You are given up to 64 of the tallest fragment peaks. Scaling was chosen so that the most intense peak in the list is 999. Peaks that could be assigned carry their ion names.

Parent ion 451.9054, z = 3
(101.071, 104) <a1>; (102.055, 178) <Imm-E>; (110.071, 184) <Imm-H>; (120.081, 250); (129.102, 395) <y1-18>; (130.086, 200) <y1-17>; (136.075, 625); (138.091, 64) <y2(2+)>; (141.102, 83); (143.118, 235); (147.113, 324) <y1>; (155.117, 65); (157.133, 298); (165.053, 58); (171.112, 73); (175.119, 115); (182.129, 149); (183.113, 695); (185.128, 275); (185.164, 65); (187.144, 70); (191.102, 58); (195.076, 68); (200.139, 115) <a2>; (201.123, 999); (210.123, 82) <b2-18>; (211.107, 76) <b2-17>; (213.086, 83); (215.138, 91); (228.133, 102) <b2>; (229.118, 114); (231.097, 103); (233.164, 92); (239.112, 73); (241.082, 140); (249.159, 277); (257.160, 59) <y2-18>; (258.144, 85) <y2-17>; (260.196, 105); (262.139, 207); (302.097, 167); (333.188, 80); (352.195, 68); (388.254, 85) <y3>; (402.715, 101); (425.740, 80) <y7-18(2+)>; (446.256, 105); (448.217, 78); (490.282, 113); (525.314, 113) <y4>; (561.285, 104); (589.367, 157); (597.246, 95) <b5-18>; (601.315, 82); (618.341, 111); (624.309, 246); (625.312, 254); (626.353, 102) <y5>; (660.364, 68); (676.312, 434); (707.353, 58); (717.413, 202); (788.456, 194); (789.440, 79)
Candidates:
1) QVEEELTHLQK (99%)
Formula: C58H96N16O21
Calculated mass: 1352.6936 Da
Error: +0.6 ppm
Explained intensity: 23%
Backbone bonds with an ion: 6 of 10
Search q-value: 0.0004
Protein match: Isoform 2 of Tropomyosin alpha-4 chain (TPM4, P67936-2)
Residues: 38-48
Species: Homo sapiens
Observed mass: 1352.694 Da

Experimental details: This one is from Homo sapiens. Conditions of this sample: material: saliva. For digestion, trypsin was used. MS instrument: Q Exactive | fragmentation: HCD.